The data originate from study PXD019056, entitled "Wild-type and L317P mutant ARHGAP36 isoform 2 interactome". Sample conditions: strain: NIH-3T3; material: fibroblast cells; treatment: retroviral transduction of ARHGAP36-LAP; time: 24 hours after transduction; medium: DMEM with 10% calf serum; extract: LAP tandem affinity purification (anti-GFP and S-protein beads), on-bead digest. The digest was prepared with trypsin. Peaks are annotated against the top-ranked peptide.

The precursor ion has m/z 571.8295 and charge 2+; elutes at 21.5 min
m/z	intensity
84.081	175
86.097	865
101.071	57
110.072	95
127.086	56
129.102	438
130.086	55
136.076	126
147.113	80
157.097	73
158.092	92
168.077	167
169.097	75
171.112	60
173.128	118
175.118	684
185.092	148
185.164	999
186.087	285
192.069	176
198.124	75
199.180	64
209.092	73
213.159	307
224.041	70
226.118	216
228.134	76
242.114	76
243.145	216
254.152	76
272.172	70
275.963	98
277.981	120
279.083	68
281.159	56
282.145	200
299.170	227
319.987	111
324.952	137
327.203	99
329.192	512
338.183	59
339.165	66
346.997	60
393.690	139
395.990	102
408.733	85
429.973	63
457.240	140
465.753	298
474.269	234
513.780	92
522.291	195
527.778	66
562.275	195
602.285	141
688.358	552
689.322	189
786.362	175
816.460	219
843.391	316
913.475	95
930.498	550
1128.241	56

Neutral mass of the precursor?
First m/z − 1.00728, then × 2: 1141.644 Da.

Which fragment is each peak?
175.12 [y1], 474.27 [y4], 688.36 [y6], 816.46 [y7], 408.73 [y7 2+], 930.50 [y8], 465.75 [y8 2+], 522.29 [y9 2+], 213.16 [b2], 327.20 [b3], 158.09 [y1-NH3], 457.24 [y4-NH3], 913.48 [y8-NH3], 513.78 [y9-NH3 2+], 185.16 [a2], 129.10 [VG-CO internal], 157.10 [VG internal], 171.11 [GI internal], 228.13 [IN internal], 243.15 [NK internal], 84.08 [immonium K-NH3], 86.10 [immonium L/I]

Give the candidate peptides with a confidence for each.
VINKDVGIER
Assignment confidence: confident
Probable co-eluting peptide: QGLGPSGTDGPR, 2+, precursor 571.28. Ions: 186.09 [b2], 272.17 [y2], 299.17 [b3], 329.19 [y3], 602.29 [y6], 689.32 [y7], 843.39 [y9]